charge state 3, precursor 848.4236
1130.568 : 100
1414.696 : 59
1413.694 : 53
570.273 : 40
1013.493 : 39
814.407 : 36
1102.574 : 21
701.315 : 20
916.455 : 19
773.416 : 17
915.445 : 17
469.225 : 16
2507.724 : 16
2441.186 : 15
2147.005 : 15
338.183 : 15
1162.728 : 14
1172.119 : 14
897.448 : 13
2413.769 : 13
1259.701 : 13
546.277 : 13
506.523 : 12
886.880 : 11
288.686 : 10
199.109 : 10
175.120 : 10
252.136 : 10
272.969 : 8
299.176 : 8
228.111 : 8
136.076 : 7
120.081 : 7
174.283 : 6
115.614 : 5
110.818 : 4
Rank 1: RQFNLNGNSVPTATQTLMTMYR
Conf.: 0.90
Modifications: none
Formula: C108H175N33O34S2
Precursor mass error: +2.7 ppm
Backbone bonds with an ion: 9 of 21
Protein: TBC1 domain family member 9 (TBC1D9, Q6ZT07)
Protein's organism: Homo sapiens
Peaks accounted for: 175.120 = y(1), 338.183 = y(2), 469.225 = y(3), 570.273 = y(4), 701.315 = y(5), 915.445 = y(7), 1413.694 = y(12), 546.277 = b(4), 773.416 = b(6), 1130.568 = b(10), 1013.493 = b(9)-H2O, 1102.574 = a(10), 199.109 = PT internal, 120.081 = imm(F), 136.076 = imm(Y), 916.455 = y(7) isotope, 1414.696 = y(12) isotope

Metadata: Organism: Homo sapiens. Note that fragmentation was by HCD.